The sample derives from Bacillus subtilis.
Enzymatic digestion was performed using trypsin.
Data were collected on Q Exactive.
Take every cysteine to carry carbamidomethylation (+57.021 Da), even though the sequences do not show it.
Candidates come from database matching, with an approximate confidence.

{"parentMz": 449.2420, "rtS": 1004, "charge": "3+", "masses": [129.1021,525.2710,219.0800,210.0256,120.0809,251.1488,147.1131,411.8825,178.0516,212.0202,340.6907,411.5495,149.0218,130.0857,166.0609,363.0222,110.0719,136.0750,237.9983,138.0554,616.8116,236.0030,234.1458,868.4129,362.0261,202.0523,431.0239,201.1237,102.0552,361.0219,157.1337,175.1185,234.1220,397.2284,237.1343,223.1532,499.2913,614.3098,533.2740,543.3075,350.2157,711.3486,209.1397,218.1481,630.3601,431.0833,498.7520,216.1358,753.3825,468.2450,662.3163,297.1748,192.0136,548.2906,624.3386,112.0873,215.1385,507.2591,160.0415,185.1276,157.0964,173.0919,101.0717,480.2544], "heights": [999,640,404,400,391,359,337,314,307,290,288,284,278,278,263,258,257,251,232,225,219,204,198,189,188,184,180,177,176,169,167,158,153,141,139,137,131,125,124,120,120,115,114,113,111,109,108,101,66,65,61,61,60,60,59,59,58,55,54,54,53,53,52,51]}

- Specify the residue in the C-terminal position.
  Lysine, K.

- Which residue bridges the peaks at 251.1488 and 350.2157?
  The residue mass of valine (V) is 99.0684, which matches the gap of 99.0669.

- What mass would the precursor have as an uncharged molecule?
  1344.704 Da, i.e. (m/z − 1.00728) × 3.

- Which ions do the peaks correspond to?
    147.11 y1+ +K
  234.15 y2+ +S
  468.25 y4+ +SF
  525.27 y5+ +G
  624.34 y6+ +V
  753.38 y7+ +E
  868.41 y8+ +D
  498.75 y9++ +K
  548.29 y10++ +V
  616.81 y11++ +H
  411.55 y11+++
  251.15 b2+ +IH
  350.22 b3+ +V
  297.17 b5++ +KD
  129.10 y1-H2O+
  130.09 y1-NH3+
  216.14 y2-H2O+
  507.26 y5-H2O+
  223.15 a2+
  480.25 internal-HVKD
  102.06 imm E
  110.07 imm H
  120.08 imm F
  411.88 y11+++ M+1

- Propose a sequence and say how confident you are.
  IHVKDEVGSFSK - secure, 99%